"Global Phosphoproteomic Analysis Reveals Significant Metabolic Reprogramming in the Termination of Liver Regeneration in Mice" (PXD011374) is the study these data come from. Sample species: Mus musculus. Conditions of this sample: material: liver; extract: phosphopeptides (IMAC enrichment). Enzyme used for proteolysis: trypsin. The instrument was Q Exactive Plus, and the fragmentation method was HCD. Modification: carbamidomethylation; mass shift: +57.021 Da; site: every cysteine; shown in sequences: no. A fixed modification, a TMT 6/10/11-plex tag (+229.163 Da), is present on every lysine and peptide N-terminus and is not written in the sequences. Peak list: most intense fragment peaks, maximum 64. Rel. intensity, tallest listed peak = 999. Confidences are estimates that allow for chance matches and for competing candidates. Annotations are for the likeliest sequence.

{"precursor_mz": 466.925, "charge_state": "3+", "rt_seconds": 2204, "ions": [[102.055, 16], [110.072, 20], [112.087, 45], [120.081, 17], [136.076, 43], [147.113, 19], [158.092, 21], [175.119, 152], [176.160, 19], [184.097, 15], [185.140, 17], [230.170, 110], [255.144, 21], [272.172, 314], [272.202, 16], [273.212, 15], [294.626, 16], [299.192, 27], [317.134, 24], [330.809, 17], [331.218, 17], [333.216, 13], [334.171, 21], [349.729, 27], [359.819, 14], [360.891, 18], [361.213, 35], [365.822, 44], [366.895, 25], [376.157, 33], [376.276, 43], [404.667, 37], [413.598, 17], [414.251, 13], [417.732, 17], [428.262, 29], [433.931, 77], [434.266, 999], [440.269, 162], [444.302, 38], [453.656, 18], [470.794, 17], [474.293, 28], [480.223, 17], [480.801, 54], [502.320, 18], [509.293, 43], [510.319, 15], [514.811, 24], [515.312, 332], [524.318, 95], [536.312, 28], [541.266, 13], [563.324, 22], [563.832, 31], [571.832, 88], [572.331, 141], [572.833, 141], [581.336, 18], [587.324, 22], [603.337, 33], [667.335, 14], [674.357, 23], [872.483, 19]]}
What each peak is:
175.12 → y1 +R
272.17 → y2 +P
361.21 → b1 +M
474.29 → b2 +L
603.34 → b3 +E
480.80 → b4++ +K
158.09 → y1-NH3
255.14 → y2-NH3
349.73 → y4-H3PO4++
414.25 → y5-H3PO4++
470.79 → y6-H3PO4++
515.31 → b5-H3PO4++
333.22 → a1
434.27 → parent-H3PO4+++
102.06 → Imm-E
112.09 → Imm-R-NH3
230.17 → whole tag
Sequence: MLEKS(+79.97)PR (almost certain)
Mods: phosphorylation on S5; Chemical formula: C52[13C]8H106N13[15N]2O18PS; Calculated monoisotopic mass: 1397.7508 Da; Matched intensity: 57%; Backbone bonds with an ion: 6 of 6; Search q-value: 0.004; Protein match: Pyridoxal-dependent decarboxylase domain-containing protein 1 (Pdxdc1, Q99K01); Residues: 26-32; Order taken from the database: none